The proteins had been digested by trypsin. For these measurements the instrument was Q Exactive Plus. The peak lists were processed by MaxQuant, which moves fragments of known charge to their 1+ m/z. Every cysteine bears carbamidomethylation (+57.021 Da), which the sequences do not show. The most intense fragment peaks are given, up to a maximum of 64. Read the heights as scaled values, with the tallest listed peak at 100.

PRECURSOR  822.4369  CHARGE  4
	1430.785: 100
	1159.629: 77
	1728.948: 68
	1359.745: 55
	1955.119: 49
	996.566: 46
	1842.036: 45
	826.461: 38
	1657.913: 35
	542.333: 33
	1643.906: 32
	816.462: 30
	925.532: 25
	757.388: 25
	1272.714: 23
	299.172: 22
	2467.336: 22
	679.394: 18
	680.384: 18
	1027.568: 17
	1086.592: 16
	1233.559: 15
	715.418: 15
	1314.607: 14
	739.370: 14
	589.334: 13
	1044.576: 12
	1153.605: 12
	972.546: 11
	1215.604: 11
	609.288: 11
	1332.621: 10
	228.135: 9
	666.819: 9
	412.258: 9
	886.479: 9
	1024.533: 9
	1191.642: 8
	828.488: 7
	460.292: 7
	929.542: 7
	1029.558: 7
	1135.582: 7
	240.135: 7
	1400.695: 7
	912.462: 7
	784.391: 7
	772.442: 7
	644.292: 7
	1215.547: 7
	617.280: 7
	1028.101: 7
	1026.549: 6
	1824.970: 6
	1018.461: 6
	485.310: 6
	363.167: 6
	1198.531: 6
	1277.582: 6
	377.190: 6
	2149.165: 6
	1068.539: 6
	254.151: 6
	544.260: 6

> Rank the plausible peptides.
EKANSNICTSQVLLANIASLYAVFHGPAGLK (prob. 0.99)

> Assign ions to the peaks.
int. NI: 228.14
b2-H2O: 240.14
int. LAN: 299.17
int. LLAN: 412.26
y5: 485.31
y6: 542.33
b11²⁺: 617.28
b12²⁺: 666.82
y7: 679.39
y13²⁺: 680.38
b7-H2O: 739.37
b7: 757.39
y15²⁺: 772.44
y8: 826.46
y9: 925.53
y10: 996.57
b9: 1018.46
y11: 1159.63
b11-H2O: 1215.55
b11: 1233.56
y12: 1272.71
b12-H2O: 1314.61
b12: 1332.62
y13: 1359.75
y14: 1430.79
y16: 1657.91
y17: 1728.95
y18: 1842.04
y19: 1955.12